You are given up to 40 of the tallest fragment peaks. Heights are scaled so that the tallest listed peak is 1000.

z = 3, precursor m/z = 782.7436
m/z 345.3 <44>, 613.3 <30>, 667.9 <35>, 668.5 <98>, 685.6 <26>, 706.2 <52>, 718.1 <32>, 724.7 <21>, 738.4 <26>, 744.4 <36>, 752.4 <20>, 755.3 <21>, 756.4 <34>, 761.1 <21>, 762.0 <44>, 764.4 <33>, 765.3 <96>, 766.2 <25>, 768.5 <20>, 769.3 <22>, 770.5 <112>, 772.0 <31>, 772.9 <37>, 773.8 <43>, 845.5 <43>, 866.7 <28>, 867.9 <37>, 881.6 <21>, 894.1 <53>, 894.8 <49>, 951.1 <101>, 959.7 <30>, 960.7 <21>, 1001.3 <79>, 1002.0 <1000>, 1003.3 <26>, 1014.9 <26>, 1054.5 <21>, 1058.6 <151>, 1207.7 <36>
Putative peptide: no reliable match
Neutral mass: 2345.209 Da

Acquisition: In terms of species, the sample is from Mus musculus. The sample: strain: 4T1; material: extracellular vesicles; treatment: paclitaxel; time: 72 h; medium: EV-depleted medium with 5% FBS. MS instrument: LTQ Orbitrap Elite. Fragment tolerance: 0.5 m/z.